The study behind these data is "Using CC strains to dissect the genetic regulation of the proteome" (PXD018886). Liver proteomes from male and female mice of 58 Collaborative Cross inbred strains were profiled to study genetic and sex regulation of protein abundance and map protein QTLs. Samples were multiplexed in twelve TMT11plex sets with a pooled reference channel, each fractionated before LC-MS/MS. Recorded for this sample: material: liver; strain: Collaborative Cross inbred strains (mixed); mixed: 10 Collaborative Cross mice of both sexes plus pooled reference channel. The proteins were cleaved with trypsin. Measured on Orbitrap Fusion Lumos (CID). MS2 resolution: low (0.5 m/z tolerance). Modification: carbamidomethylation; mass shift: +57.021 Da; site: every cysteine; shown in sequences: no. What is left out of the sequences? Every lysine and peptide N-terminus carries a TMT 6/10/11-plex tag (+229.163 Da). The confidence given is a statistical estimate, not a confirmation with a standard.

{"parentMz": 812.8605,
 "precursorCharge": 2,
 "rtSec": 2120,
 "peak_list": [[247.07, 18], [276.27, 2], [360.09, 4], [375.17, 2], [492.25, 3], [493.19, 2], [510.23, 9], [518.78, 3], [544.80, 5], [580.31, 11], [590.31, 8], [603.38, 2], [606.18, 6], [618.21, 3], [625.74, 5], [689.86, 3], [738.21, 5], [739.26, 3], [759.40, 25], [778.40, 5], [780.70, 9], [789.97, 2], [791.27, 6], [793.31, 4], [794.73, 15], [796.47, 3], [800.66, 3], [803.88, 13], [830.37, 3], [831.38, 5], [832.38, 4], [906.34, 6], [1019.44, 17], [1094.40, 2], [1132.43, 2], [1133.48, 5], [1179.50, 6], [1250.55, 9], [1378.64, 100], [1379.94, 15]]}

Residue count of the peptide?
11 residues long.

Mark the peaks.
247.07 → y2 +PM
375.17 → y3 +Q
606.18 → y5 +CA
618.21 → b3 +DCL
778.40 → b4 +C
906.34 → b5 +Q
1019.44 → b6 +L
1179.50 → b7 +C
1250.55 → b8 +A
1378.64 → b9 +Q
830.37 → y7-NH3
590.31 → a3
803.88 → precursor-H2O²⁺

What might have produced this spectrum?
1. DCLCQLCAQPM 99%

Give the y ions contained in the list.
y2, y3 and y5.

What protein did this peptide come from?
Actin-binding LIM protein 1 (Ablim1, Q8K4G5), residues 203 to 213 (other genes whose proteins hold it: 1).